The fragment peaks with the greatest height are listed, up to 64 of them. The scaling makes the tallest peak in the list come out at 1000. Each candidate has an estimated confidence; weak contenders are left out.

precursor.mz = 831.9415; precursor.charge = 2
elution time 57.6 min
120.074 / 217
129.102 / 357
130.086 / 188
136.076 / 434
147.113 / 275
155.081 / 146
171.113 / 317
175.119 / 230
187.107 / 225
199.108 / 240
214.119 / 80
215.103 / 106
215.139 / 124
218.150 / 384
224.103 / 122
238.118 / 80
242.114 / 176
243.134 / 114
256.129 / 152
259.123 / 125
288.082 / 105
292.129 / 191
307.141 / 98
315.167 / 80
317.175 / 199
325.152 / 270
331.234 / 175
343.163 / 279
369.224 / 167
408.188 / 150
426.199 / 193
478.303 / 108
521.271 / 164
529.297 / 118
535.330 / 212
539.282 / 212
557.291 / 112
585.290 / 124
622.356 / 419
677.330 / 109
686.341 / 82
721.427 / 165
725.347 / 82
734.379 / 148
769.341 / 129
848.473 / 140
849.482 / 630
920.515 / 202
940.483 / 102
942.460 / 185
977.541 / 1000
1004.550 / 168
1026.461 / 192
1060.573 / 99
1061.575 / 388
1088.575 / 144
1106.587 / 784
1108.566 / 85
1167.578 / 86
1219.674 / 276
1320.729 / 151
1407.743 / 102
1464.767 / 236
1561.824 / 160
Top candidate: TPGSTLEGAGAVSGFLAK
Probability: 99%
Modified residues: none
Calculated mass: 1661.8625 Da
Explained intensity: 73%
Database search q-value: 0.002
Protein: IPTL-CTERM protein sorting domain-containing protein (MELA_00855, A0A564ZIL9)
Residues: 218-235
Neutral mass: 1661.868 Da
Peptide ends: one end was not made by the enzyme
Order not shown by the fragments: G10-A11
Assigned peaks: 147.11 [y1]; 218.15 [y2]; 331.23 [y3]; 478.30 [y4]; 535.33 [y5]; 622.36 [y6]; 721.43 [y7]; 849.48 [y9]; 920.52 [y10]; 977.54 [y11]; 1106.59 [y12]; 1219.67 [y13]; 1320.73 [y14]; 1407.74 [y15]; 1464.77 [y16]; 1561.82 [y17]; 199.11 [b2]; 256.13 [b3]; 343.16 [b4]; 557.29 [b6]; 686.34 [b7]; 942.46 [b11]; 129.10 [y1-H2O]; 130.09 [y1-NH3]; 1088.58 [y12-H2O]; 238.12 [b3-H2O]; 325.15 [b4-H2O]; 426.20 [b5-H2O]; 539.28 [b6-H2O]; 725.35 [b8-H2O]; 1167.58 [b14-H2O]; 171.11 [a2]; 315.17 [a4]; 529.30 [a6]; 155.08 [int(PG)]; 187.11 [int(VS)]; 215.14 [int(TL)]; 224.10 [int(PGS-H2O)]; 242.11 [int(PGS)]; 243.13 [int(LE)]; 292.13 [int(SGF)]; 585.29 [int(PGSTLE)]

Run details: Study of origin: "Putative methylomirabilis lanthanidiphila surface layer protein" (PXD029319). The origin of the sample is Candidatus Methylomirabilis lanthanidiphila. Sample details: material: enriched S-layer patches from bioreactor enrichment culture; medium: nitrite mineral medium with methane; extract: S-layer enrichment (SDS boiling, ultracentrifugation). Proteolysis was carried out with trypsin. For these measurements the instrument was Q Exactive.